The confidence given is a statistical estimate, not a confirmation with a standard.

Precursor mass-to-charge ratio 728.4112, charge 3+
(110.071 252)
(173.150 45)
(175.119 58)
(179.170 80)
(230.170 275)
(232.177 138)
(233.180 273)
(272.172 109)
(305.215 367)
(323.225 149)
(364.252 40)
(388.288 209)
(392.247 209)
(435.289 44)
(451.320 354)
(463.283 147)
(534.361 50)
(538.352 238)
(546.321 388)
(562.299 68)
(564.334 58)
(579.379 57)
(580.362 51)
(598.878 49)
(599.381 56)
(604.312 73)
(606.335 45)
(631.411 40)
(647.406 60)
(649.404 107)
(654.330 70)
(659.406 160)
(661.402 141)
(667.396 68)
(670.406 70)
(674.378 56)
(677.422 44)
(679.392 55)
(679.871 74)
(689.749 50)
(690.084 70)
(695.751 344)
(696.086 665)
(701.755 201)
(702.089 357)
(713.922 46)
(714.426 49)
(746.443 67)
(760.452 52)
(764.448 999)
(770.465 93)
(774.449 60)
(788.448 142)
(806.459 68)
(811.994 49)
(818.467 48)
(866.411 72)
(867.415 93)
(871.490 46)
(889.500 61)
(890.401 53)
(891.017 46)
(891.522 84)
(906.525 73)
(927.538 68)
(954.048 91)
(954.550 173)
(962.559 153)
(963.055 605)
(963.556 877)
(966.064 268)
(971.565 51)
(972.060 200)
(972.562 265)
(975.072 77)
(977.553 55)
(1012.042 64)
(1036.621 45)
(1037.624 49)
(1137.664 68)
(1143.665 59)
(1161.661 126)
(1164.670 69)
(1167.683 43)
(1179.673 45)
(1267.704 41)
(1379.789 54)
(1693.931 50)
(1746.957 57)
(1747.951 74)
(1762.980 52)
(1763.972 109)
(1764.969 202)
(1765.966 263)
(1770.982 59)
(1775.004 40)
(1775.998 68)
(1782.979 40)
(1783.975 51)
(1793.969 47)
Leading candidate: [TMTpro]-SAT[Phospho]LETK[TMTpro]PESK[TMTpro]
Conf.: 0.95
Share of listed intensity explained: 37% | Organism: Homo sapiens | Order taken from the database: none
Assignments: 451.320 = y_1 +K[TMTpro], 538.352 = y_2 +S, 667.396 = y_3 +E, 764.448 = y_4 +P, 598.878 = y_5++ +K[TMTpro], 649.404 = y_6++ +T, 713.922 = y_7++ +E, 770.465 = y_8++ +L, 392.247 = b_1 +[TMTpro]-S, 463.283 = b_2 +A, 746.443 = y_4-H2O, 546.321 = b_3-H3PO4, 659.406 = b_4-H3PO4, 788.448 = b_5-H3PO4, 889.500 = b_6-H3PO4, 661.402 = b_7-H3PO4++, 774.449 = b_9-H3PO4++, 364.252 = a_1, 435.289 = a_2, 695.751 = prec-H3PO4+++, 631.411 = int(TK[TMTpro]P), 760.452 = int(ETK[TMTpro]P), 305.215 = cleaved tag, 599.381 = y_5++ isotope, 696.086 = prec-H3PO4+++ isotope, 714.426 = y_7++ isotope

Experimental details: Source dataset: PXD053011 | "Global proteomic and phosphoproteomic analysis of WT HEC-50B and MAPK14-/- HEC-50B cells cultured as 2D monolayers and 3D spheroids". Source organism: Homo sapiens. The sample: strain: HEC-50B; material: cells; time: 12 days culture; extract: phosphopeptides (Fe-NTA enrichment); mixed conditions: wild type and MAPK14 knockout, 2D monolayer and 3D spheroid; fraction: 4. Enzymatic digestion was performed using trypsin. Fragment spectra were generated by HCD and measured on Orbitrap Exploris 480.